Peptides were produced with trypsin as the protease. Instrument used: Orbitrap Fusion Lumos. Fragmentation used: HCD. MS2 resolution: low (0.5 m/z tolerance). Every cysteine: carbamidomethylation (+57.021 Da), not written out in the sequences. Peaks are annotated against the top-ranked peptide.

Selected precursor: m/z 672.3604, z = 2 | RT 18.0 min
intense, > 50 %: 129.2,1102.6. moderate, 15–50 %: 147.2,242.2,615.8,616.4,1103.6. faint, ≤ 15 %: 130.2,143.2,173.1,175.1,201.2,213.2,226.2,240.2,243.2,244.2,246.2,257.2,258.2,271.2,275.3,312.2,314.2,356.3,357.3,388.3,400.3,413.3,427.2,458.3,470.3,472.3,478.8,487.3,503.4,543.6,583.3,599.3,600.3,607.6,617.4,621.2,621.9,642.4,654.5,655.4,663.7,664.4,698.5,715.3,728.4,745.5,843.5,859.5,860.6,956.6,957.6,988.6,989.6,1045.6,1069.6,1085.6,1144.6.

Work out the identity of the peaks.
147.2 [y1], 275.3 [y2], 388.3 [y3], 503.4 [y4], 616.4 [y5], 745.5 [y6], 859.5 [y7], 988.6 [y8], 1102.6 [y9], 615.8 [y10^2+], 242.2 [b2], 356.3 [b3], 956.6 [b8], 1069.6 [b9], 129.2 [y1-18], 257.2 [y2-18], 258.2 [y2-17], 1085.6 [y9-17], 663.7 [prec-18^2+], 617.4 [y5 13C], 860.6 [y7 13C], 957.6 [b8 13C], 989.6 [y8 13C], 1103.6 [y9 13C]

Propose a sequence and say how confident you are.
IKNENELDLQK (0.99)